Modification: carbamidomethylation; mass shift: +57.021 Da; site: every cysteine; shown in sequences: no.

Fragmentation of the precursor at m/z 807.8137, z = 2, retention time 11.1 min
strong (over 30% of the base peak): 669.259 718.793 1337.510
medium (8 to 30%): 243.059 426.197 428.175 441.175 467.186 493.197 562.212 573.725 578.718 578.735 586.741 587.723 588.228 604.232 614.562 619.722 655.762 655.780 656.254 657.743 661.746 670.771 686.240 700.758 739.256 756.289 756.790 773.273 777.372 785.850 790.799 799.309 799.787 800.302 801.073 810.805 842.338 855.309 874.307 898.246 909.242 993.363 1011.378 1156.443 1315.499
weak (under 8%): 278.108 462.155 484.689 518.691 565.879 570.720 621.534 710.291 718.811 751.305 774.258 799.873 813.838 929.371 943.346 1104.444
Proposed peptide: DVSCSHSHTYYVC, high, 99%
Calculated monoisotopic mass: 1613.6239 Da; Share of listed intensity explained: 47%; Backbone bonds with an ion: 8 of 12; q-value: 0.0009; Specificity: one end was not made by the enzyme; Order not shown by the fragments: D1-V2, S3-C4, S5-H6, H8-T9
Ion assignments: y2 at 278.108, int(YYV) at 426.197, int(TYY) at 428.175, y3 at 441.175, b4 at 462.155, b10-H2O^2 at 578.735, b10^2 at 587.723, y4 at 604.232, b11^2 at 669.259, b6 at 686.240, y11^2 at 700.758, b12^2 at 718.793, b7 at 773.273, precursor-NH3^2 at 799.309, y6 at 842.338, y7 at 929.371, b9-H2O at 993.363, b9 at 1011.378, b10-H2O at 1156.443, b11 at 1337.510

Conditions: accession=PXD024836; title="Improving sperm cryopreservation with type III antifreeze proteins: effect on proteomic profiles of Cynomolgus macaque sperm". The sample: organism: Macaca fascicularis; material: sperm. Digestion of the proteins employed trypsin. Analysis was carried out on timsTOF Pro.